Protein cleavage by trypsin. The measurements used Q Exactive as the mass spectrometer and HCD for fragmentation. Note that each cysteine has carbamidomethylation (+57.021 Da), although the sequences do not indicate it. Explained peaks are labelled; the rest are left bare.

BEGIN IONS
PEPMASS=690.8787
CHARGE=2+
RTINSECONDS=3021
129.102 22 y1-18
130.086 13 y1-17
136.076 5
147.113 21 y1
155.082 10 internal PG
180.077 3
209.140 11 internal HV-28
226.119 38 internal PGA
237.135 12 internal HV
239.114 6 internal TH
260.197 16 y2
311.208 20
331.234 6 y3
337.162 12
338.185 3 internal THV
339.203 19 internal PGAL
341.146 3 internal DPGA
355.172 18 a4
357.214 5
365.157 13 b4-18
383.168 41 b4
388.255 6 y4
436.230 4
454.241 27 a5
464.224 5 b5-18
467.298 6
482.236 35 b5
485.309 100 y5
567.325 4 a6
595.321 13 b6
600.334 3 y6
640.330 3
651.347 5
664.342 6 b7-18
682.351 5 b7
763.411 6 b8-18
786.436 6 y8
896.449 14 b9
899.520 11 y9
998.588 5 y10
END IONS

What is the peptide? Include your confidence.
1. SGTHVLSVDPGALK	secure

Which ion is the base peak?
The peak at m/z 485.309 is the ion y5, which here means the last 5 residues (PGALK), charge 1+.

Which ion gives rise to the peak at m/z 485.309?
Ion: y5. m/z: 485.309. Corresponds to the last 5 residues (PGALK), charge 1+.